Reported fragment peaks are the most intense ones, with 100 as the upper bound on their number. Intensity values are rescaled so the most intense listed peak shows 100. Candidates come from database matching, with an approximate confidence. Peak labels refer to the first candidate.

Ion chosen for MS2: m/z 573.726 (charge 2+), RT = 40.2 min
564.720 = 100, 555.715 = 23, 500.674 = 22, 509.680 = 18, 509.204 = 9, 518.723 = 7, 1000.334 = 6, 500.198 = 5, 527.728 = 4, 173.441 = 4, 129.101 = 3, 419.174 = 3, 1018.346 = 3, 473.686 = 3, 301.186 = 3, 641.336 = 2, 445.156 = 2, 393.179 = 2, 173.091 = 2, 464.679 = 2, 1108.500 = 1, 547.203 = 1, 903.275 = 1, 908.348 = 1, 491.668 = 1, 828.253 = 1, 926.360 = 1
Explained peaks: 301.186 [y3] | 393.179 [y7 2+] | 473.686 [y8 2+] | 509.204 [y9 2+] | 1000.334 [b9] | 129.101 [y1-H2O] | 464.679 [y8-H2O 2+] | 500.198 [y9-H2O 2+] | 828.253 [b7-H2O] | 173.091 [a2] | 564.720 [precursor-H2O 2+]
Peptide matches:
#1 EAC[Carboxymethyl]FAVEGPK with a calcium ion in place of two protons (+37.947 Da) (unlocalised)	0.90
From protein: Albumin (ALB, P02769)
Position in protein: 588-597
Species: Bos taurus
Measured neutral mass: 1145.437 Da

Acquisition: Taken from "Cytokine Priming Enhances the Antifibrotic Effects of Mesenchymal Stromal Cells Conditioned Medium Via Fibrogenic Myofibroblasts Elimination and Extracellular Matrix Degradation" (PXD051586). The sample derives from Homo sapiens. Recorded for this sample: strain: adipose-derived mesenchymal stromal cells; material: conditioned medium; treatment: none (resting); extract: proteins retained on 3 kDa filter. Proteolysis was carried out with trypsin. Instrument of acquisition: Orbitrap Fusion.